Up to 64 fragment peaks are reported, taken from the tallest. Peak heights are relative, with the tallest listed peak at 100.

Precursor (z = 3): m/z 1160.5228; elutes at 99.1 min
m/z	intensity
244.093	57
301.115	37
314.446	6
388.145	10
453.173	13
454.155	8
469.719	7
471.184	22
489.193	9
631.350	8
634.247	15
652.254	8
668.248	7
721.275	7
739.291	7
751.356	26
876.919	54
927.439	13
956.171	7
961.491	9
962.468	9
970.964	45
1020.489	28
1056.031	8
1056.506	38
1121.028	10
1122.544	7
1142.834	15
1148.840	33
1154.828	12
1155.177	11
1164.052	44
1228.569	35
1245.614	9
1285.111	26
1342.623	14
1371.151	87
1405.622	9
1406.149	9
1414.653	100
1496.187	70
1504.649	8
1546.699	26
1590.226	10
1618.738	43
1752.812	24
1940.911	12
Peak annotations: b2 = 244.093, b3 = 301.115, b4 = 388.145, b5-18 = 471.184, b5 = 489.193, y5 = 631.350, b6-18 = 634.247, b6 = 652.254, b7-18 = 721.275, b7 = 739.291, y12-17^2 = 751.356, y14^2 = 876.919, y15^2 = 927.439, y16^2 = 970.964, y17^2 = 1020.489, y18^2 = 1056.031, p-17^3 = 1154.828, y20^2 = 1164.052, y21^2 = 1228.569, y10 = 1245.614, y22^2 = 1285.111, y23^2 = 1342.623, y24^2 = 1371.151, y25-18^2 = 1405.622, y25-17^2 = 1406.149, y25^2 = 1414.653, y26^2 = 1496.187, y27^2 = 1546.699, y28^2 = 1590.226, y29^2 = 1618.738, y14 = 1752.812, y16 = 1940.911
Proposed peptide: DQGSTYSGDLESEAVSTPHSWEEELNHYALK, almost certain
Theoretical neutral mass: 3478.5437 Da
Protein's organism: Homo sapiens
Order not shown by the fragments: D1-Q2, S12-E13, P18-W21, E22-N26, H27-K31

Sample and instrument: Organism(s): Homo sapiens. Conditions of this sample: strain: U2OS; treatment: hydroxyurea; time: 2 h; extract: His10-SUMO-2 conjugate purification (denaturing). The protein sample was treated with trypsin for digestion. Fragmentation method: HCD.